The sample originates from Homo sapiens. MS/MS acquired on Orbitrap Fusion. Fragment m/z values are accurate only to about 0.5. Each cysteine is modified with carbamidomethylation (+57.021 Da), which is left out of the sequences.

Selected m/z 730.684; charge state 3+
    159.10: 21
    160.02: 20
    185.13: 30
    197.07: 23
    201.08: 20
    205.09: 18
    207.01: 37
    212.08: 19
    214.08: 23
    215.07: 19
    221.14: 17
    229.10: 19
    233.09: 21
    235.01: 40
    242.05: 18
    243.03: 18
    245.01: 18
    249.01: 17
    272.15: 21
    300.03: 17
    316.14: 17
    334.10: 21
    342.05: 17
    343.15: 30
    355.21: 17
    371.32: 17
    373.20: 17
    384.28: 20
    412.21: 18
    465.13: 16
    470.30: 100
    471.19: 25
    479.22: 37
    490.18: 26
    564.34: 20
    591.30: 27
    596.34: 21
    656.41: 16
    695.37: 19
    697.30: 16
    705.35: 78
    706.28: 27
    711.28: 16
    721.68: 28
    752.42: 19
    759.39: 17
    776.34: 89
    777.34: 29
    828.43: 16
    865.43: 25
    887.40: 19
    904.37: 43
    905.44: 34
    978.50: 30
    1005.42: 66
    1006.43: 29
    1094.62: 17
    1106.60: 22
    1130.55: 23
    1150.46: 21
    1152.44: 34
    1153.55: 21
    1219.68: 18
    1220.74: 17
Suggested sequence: YAEDIFGELFTQANTFASR[Label:13C(6)15N(4)]
How sure: firm, 99%
Bonds covered: 12 of 18; Neutral mass: 2189.030 Da
Assigned peaks: 185.13 is y1, 207.01 is a2, 235.01 is b2, 272.15 is y2, 343.15 is y3, 479.22 is b4, 490.18 is y4, 591.30 is y5, 705.35 is y6, 706.28 is y6 M+1, 711.28 is a6, 776.34 is y7, 777.34 is y7 M+1, 887.40 is y8-NH3, 904.37 is y8, 978.50 is y17(2+), 1005.42 is y9, 1006.43 is y9 M+1, 1152.44 is y10, 1153.55 is y10 M+1